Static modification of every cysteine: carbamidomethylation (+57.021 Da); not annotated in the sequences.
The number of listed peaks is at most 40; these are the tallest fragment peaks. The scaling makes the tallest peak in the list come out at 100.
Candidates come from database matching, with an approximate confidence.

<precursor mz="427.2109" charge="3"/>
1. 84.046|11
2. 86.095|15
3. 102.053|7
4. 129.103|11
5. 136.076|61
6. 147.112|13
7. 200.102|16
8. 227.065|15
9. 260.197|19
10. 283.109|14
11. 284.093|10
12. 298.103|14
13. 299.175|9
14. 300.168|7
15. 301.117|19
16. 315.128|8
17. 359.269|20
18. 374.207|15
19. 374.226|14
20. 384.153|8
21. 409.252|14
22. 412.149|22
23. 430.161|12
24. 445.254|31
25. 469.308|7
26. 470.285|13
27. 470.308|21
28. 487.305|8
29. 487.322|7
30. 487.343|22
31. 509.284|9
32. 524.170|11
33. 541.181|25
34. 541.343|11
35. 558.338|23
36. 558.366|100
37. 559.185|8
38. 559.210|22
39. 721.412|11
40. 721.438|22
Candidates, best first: {"EDGQEYAQVIK": 0.99}
Modified residues: none; Monoisotopic mass: 1278.6092 Da; Bond coverage: 7 of 10; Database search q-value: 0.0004
Ion assignments:
  84.046 E-H2O immonium
  86.095 L/I immonium
  102.053 a1
  129.103 y1-H2O
  136.076 Y immonium
  147.112 y1
  227.065 b2-H2O
  260.197 y2
  284.093 b3-H2O
  299.175 int. AQV
  301.117 int. DGQ
  359.269 y3
  412.149 b4-H2O
  430.161 b4
  470.308 y4-NH3
  487.322 y4
  509.284 y9-H2O²⁺
  541.181 b5-H2O
  541.343 y5-NH3
  558.366 y5
  559.210 b5
  721.412 y6

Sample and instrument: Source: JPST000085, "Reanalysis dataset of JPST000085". The sample was taken from Homo sapiens. iPSC (585A1) protein digest analysed without prefractionation on a 2-m monolithic silica C18 capillary column, TripleTOF 5600; searched with ProteinPilot, X!Tandem and Comet against UniProt/Swiss-Prot human, 1% FDR. Sample details: strain: 585A1 induced pluripotent stem cell line; material: cells. Enzymatic digestion was performed using trypsin. Instrument of acquisition: TripleTOF 5600.